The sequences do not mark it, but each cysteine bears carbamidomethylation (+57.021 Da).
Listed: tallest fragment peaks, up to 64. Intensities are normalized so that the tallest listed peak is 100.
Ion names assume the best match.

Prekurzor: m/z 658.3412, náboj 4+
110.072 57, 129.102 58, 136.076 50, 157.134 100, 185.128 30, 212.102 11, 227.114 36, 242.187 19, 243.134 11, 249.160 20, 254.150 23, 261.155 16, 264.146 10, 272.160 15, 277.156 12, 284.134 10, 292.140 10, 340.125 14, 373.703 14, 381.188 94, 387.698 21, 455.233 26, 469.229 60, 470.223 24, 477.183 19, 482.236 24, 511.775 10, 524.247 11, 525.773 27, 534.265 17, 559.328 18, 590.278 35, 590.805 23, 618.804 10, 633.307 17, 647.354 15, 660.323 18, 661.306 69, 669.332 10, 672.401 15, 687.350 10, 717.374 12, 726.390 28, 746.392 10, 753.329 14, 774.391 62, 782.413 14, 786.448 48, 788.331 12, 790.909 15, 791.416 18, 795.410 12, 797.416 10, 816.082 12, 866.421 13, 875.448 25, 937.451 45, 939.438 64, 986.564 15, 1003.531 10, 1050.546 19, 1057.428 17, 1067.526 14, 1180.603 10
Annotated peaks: y2 +HA 227.114, y3 +G 284.134, y4 +P 381.188, y5 +T 482.236, y9 939.438, y9++ 470.223, y10 +K 1067.526, y10++ 534.265, y11 +L 1180.603, y11++ 590.805, y12++ +L 647.354, y14++ +GT 726.390, y15++ +E 790.909, y22+++ 816.082, b2 +AL 185.128, b3 +S 272.160, b5 +DH 524.247, b6 +H 661.306, b7 +I 774.391, b7++ 387.698, b8 +Y 937.451, b8++ 469.229, b9 +L 1050.546, b9++ 525.773, b11++ +EG 618.804, b12++ +T 669.332, b14++ +LL 782.413, y10-CH4SO 1003.531, y14-H2O++ 717.374, b3-H2O 254.150, b12-H2O++ 660.323, a2 157.134, a6 633.307, a7 746.392, int(PN) 212.102, int(LK) 242.187, int(LE) 243.134, int(IY-CO) 249.160, int(IY) 277.156, int(PGH) 292.140, int(SDH) 340.125, int(SDHH) 477.183, Imm-H 110.072, Imm-Y 136.076, y15++ isotope 791.416
Proposed sequence: ALSDHHIYLEGTLLKPNM[Oxidation]VTPGHA (prob. 99%)
PTMs: oxidation on M18 | Intensity explained: 76% | Bonds covered: 17 of 23 | Protein match: Fructose-bisphosphate aldolase A (ALDOA, P04075) | Location: 216-239 | Organism: Homo sapiens | Observed mass: 2629.336 Da | Residues whose order the peaks leave open: A1-L2, D4-H5, P16-V19, H23-A24

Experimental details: Biological source: Homo sapiens. Fragmentation technique: HCD.